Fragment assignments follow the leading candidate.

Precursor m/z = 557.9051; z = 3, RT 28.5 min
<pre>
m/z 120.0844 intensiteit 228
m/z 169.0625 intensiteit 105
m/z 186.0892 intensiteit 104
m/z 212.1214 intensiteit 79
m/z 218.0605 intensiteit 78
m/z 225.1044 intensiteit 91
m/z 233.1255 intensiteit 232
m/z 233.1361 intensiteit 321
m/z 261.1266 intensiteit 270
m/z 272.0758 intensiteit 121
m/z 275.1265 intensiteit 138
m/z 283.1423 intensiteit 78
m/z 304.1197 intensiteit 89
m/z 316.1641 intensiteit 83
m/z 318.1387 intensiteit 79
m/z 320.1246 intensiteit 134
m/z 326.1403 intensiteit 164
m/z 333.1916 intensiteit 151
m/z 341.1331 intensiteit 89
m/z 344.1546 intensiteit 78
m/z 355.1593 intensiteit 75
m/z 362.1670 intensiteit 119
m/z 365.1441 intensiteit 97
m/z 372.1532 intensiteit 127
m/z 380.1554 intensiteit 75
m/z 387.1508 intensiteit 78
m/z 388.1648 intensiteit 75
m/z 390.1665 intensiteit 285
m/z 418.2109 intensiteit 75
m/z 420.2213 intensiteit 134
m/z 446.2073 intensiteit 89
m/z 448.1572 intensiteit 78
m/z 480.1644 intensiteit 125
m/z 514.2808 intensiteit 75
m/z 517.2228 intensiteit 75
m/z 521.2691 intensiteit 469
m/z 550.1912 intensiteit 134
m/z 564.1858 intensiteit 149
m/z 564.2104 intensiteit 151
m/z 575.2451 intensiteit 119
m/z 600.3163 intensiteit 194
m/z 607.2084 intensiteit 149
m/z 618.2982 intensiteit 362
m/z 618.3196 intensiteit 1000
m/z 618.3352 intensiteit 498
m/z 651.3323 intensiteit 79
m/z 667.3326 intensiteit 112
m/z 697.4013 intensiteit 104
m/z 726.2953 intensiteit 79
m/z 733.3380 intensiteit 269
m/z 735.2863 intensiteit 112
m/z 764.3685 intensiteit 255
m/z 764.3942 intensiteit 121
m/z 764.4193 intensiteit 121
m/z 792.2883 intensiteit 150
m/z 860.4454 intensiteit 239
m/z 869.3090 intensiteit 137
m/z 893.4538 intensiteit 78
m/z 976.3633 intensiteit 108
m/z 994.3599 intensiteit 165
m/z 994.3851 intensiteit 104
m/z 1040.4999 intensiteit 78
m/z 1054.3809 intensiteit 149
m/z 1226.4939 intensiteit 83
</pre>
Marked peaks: 333.1916 (y3) | 420.2213 (y4) | 521.2691 (y5) | 618.3196 (y6) | 733.3380 (y7) | 1226.4939 (y11) | 186.0892 (b2) | 283.1423 (b3) | 446.2073 (b4) | 575.2451 (b5) | 735.2863 (b6) | 792.2883 (b7) | 1054.3809 (b9) | 316.1641 (y3-NH3) | 600.3163 (y6-H2O) | 169.0625 (b2-NH3) | 418.2109 (a4) | 320.1246 (int(GFD)) | 372.1532 (int(PYE-H2O)) | 390.1665 (int(PYE))
Proposed sequence: ANPYEC[+57.0215]GFDPTSSAR
Est. probability: 99%
Other possibilities: none found
Modified residues: carbamidomethylation on C6
Chemical formula: C70H102N20O26S
Calculated mass: 1670.6995 Da
Intensity explained: 39%
Bonds covered: 11 of 14
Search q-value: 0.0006
Measured neutral mass: 1670.693 Da
Order not shown by the fragments: A1-N2, S13-R15

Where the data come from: Sample organism: Mus musculus. Conditions of this sample: run type: fraction series; material: cardiac mitochondria; extract: SDS-PAGE in-gel tryptic digest. The digestion used trypsin. Analysis was carried out on TripleTOF 5600.